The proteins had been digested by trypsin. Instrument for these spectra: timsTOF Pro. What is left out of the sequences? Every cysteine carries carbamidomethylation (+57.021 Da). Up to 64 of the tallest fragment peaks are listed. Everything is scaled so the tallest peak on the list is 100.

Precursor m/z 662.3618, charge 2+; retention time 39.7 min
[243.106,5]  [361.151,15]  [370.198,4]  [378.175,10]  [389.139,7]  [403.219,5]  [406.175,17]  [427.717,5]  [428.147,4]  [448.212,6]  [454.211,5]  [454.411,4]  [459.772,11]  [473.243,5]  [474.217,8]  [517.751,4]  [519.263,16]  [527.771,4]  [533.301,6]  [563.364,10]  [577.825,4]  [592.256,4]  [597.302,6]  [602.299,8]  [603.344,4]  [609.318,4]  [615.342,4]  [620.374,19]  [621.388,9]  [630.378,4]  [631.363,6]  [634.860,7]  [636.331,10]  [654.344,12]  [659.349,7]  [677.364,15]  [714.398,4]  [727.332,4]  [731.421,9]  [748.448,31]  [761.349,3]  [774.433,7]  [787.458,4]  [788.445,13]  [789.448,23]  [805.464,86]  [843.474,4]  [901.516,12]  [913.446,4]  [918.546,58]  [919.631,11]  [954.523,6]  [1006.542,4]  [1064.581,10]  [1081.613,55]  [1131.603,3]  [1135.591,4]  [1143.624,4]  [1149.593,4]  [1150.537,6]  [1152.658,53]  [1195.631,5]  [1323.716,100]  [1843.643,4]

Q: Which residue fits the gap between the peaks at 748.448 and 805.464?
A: Spacing 57.016 -> glycine (G), residue mass 57.021.

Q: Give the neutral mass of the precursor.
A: Using (m/z − 1.00728) × 2, the mass is 1322.709 Da.

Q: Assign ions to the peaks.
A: y4 = 563.364, y6 +QG = 748.448, y7 +G = 805.464, y8 +L = 918.546, y8 2+ = 459.772, y9 +Y = 1081.613, y10 +A = 1152.658, b3 +GNA = 243.106, b4 +Y = 406.175, b5 +L = 519.263, b8 +GQG = 761.349, y6-NH3 = 731.421, y7-NH3 = 788.445, y8-NH3 = 901.516, y9-NH3 = 1064.581, b4-NH3 = 389.139, a4 = 378.175, precursor = 1323.716

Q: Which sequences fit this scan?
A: GNAYLGQGFRIK, 99%

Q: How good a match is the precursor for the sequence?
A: m/z calculated: 662.3620. Resulting error: -0.4 ppm.

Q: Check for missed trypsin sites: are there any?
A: The sequence shows 1: after R10.